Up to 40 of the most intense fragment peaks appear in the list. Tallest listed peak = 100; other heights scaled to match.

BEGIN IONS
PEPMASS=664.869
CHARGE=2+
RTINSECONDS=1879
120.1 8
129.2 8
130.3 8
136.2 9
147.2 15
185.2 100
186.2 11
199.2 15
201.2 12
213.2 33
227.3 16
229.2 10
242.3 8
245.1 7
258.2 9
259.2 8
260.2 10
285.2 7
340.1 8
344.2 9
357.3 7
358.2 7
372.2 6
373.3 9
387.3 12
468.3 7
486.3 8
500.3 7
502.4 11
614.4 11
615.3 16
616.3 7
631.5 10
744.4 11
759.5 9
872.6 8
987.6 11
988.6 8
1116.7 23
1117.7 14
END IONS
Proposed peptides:
  IVEDLQEEIIK 99%
PTMs: none; Formula: C59H101N13O21; Calculated mass: 1327.7235 Da; Bonds covered: 9 of 10; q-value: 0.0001; Protein: Titin (LOC724192, A0A7M7FXL2); Protein positions: 1373-1383; Observed mass: 1327.723 Da
Peak identities: y1 = 147.2, y2 = 260.2, y3 = 373.3, y4 = 502.4, y5 = 631.5, y6 = 759.5, y7 = 872.6, y8 = 987.6, y9 = 1116.7, b2 = 213.2, y1-H2O = 129.2, y2-H2O = 242.3, y5-NH3 = 614.4, a2 = 185.2, y8 isotope = 988.6, y9 isotope = 1117.7

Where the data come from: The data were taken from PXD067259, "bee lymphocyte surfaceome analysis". organism=Apis mellifera. Experimental condition: material: hemocytes; extract: cell-surface tryptic shaving peptides. The enzyme used for digestion was trypsin. Mass spectrometer: Orbitrap Exploris 240. Fragmentation method: HCD. Fragments were measured at unit resolution, so match them within 0.5 m/z.